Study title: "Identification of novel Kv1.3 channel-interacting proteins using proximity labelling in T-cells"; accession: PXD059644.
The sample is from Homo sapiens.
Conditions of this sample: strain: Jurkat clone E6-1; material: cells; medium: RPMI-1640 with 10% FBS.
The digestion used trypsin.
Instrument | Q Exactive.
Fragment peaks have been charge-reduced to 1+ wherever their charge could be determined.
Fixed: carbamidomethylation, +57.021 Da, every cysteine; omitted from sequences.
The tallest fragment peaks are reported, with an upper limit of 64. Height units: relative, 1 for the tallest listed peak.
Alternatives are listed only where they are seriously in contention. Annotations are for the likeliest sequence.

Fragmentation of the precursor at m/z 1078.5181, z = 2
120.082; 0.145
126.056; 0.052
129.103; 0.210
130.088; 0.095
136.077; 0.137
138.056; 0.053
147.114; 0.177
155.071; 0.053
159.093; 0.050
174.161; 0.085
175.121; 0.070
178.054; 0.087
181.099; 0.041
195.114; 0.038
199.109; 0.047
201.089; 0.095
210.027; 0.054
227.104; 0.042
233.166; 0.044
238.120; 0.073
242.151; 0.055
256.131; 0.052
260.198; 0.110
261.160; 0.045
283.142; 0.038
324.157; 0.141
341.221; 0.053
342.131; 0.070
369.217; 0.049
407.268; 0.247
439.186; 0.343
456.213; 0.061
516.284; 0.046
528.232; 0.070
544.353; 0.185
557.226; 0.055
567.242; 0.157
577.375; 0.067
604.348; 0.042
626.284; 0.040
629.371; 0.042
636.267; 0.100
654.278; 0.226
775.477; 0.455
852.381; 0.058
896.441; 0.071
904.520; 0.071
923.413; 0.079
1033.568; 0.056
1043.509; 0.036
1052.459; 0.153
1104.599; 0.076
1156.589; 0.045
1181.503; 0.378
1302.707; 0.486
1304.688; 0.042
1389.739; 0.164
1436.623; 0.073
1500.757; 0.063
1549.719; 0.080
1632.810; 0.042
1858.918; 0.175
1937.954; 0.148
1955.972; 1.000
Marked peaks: none
Peptide: not identified
Observed mass: 2155.022 Da